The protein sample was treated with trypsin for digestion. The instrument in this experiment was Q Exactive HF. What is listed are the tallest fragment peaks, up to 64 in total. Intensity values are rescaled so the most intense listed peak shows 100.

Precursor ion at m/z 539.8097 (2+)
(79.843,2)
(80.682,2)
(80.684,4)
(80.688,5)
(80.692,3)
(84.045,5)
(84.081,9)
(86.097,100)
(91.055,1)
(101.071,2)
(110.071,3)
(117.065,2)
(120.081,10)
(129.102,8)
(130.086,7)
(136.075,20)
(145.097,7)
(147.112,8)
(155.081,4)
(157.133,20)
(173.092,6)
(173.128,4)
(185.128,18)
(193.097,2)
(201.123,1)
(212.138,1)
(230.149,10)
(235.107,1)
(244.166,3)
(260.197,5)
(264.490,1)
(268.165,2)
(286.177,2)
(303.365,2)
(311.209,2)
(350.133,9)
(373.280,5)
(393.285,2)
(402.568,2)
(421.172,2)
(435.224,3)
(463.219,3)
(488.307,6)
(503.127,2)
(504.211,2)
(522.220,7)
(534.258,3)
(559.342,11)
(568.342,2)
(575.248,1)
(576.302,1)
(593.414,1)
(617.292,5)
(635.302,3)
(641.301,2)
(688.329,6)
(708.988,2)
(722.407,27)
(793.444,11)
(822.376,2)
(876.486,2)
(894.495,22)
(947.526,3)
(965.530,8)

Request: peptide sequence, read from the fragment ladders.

In neutral form, the 2+ precursor at m/z 539.8097 has a mass of 1077.605 Da.

For the y series, read from the C-terminus and start from water plus a proton (19.018):
y1 147.112: +128.094 = K
y2 260.197: +113.085 = L/I
y3 373.280: +113.083 = L/I
y4 488.307: +115.027 = D
y5 559.342: +71.035 = A
y6 722.407: +163.065 = Y
y7 793.444: +71.037 = A
y8 894.495: +101.051 = T
y9 965.530: +71.035 = A
Subtracting the last y ion from MH+: 113.08 = L/I

The b ions, taken from the N-terminus, build up from a proton (1.007):
b2 185.128: +184.121 = maybe A + L/I; order not shown
b3 286.177: +101.049 = T

IATAYADLIK, calculated mass 1077.607 Da, is the peptide that was matched. Note that the steps do not separate L from I.

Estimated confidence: very high, 99%
Marked peaks: 84.081 -> imm K-NH3, 86.097 -> imm L/I, 129.102 -> y1-H2O, 130.086 -> y1-NH3, 136.075 -> imm Y, 145.097 -> internal AT-CO, 147.112 -> y1, 155.081 -> internal AT-H2O, 157.133 -> a2, 173.092 -> internal AT, 185.128 -> b2, 235.107 -> internal AY, 260.197 -> y2, 268.165 -> b3-H2O, 286.177 -> b3, 350.133 -> internal YAD, 373.280 -> y3, 421.172 -> internal AYAD, 463.219 -> internal YADL, 488.307 -> y4, 559.342 -> y5, 688.329 -> b7-H2O, 722.407 -> y6, 793.444 -> y7, 876.486 -> y8-H2O, 894.495 -> y8, 947.526 -> y9-H2O, 965.530 -> y9